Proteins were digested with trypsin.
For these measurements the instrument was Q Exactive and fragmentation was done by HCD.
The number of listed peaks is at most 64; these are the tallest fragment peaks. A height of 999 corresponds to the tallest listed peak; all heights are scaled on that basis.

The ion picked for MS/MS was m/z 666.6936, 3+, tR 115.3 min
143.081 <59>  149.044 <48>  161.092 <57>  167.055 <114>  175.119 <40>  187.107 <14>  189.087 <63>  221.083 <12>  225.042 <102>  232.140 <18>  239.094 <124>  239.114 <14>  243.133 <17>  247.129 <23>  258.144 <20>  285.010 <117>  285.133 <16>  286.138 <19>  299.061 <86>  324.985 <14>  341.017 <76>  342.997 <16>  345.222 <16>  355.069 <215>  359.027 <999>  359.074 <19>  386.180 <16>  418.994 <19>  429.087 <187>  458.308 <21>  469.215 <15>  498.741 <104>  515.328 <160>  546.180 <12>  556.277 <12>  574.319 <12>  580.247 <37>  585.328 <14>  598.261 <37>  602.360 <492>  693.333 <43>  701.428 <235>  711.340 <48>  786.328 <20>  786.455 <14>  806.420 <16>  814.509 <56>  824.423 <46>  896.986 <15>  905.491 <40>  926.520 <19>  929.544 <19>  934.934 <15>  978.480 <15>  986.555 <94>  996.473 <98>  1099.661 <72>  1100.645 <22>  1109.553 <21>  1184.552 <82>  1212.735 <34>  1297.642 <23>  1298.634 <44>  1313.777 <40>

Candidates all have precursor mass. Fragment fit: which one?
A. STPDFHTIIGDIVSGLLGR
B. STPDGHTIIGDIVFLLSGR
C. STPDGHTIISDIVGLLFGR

Which one? A, STPDFHTIIGDIVSGLLGR. Series b and y, matched ions: 19 for A, 5 for B and 5 for C.

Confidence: 99%
Matched peaks: {"a2": 161.09, "y1": 175.12, "b2": 189.09, "y2": 232.14, "a3": 258.14, "b3": 286.14, "y3": 345.22, "int. FHT": 386.18, "y4": 458.31, "y5": 515.33, "y6-NH3": 585.33, "int. PDFHT": 598.26, "y6": 602.36, "y7": 701.43, "int. PDFHTI": 711.34, "b7": 786.33, "y8": 814.51, "y17-NH3++": 896.99, "y17++": 905.49, "y9": 929.54, "y10": 986.56, "y11": 1099.66, "b11": 1184.55, "y12": 1212.74, "b12": 1297.64, "y13": 1313.78}